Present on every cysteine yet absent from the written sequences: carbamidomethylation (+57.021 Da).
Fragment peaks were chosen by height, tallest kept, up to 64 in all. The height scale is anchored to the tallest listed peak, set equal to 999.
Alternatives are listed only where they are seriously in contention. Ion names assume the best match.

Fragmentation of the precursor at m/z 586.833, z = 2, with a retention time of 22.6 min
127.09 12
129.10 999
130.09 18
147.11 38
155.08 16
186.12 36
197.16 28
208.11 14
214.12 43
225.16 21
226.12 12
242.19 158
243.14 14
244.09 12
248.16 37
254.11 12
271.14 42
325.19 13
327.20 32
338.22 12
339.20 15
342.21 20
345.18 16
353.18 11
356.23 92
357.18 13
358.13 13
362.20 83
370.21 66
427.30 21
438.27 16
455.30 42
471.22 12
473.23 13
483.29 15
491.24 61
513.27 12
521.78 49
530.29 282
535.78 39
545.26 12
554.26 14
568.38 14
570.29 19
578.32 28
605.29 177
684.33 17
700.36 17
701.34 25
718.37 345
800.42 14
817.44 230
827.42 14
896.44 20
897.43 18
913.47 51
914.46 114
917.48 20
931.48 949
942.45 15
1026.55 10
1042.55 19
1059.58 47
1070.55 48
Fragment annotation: 129.10 is y1-H2O, 130.09 is y1-NH3, 147.11 is y1, 186.12 is int(NV-CO), 214.12 is int(NV), 225.16 is b2-NH3, 242.19 is b2, 243.14 is int(KN), 244.09 is int(NE), 248.16 is y2, 327.20 is int(NVL), 338.22 is b3-H2O, 339.20 is b3-NH3, 342.21 is int(KNV), 345.18 is y3-NH3, 356.23 is b3, 357.18 is int(LNE), 358.13 is int(NEN), 362.20 is y3, 427.30 is a4, 438.27 is b4-NH3, 455.30 is b4, 471.22 is int(LNEN), 473.23 is y4-H2O, 491.24 is y4, 521.78 is y9-NH3++, 530.29 is y9++, 568.38 is b5, 578.32 is parent-NH3++, 605.29 is y5, 700.36 is y6-H2O, 701.34 is y6-NH3, 718.37 is y6, 817.44 is y7, 913.47 is y8-H2O, 914.46 is y8-NH3, 931.48 is y8, 1026.55 is b9, 1042.55 is y9-NH3, 1059.58 is y9
Proposed sequence: IKNVLNENTK
Chance of being right: 0.99
Other possibilities: n/a
Intensity explained: 89% | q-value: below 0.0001 | From protein: (P)ppGpp synthetase I, SpoT/RelA (Fjoh_2223, A5FHR5) | Precursor neutral mass: 1171.651 Da | Order not shown by the fragments: none

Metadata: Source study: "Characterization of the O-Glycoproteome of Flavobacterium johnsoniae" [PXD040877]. Taxon: Flavobacterium johnsoniae UW101. Conditions of this sample: strain: UW101; extract: SDS-PAGE gel bands, trypsin digest. Peptides were produced with trypsin as the protease. Acquisition was done on Orbitrap Fusion Lumos.